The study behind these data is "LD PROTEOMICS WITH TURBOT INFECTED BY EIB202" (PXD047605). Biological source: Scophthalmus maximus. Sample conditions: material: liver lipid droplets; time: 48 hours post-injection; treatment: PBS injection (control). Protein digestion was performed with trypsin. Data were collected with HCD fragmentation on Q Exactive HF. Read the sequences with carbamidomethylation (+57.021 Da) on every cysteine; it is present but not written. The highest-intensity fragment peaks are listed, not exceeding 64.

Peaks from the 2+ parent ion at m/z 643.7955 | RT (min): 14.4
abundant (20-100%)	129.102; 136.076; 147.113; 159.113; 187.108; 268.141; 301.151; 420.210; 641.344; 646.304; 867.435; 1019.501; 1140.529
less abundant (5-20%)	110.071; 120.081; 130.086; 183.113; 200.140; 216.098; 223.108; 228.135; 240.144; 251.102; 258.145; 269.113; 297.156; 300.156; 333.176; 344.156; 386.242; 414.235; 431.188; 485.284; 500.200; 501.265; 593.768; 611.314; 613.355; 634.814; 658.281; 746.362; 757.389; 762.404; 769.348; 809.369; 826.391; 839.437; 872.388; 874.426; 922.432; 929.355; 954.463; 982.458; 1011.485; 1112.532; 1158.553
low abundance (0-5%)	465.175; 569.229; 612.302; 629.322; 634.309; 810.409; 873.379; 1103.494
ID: SVNISQQSSSYS, probability 0.99
Modified residues: none; Monoisotopic mass: 1285.5786 Da; Precursor error: -1.7 ppm; Backbone bonds with an ion: 7 of 11
Annotated peaks:
136.076 Imm-Y
159.113 a2
187.108 b2
251.102 y2-H2O
269.113 y2
301.151 b3
344.156 internal SQQ
386.242 a4
414.235 b4
431.188 internal SQQS
501.265 b5
611.314 b6-H2O
612.302 b6-NH3
629.322 b6
757.389 b7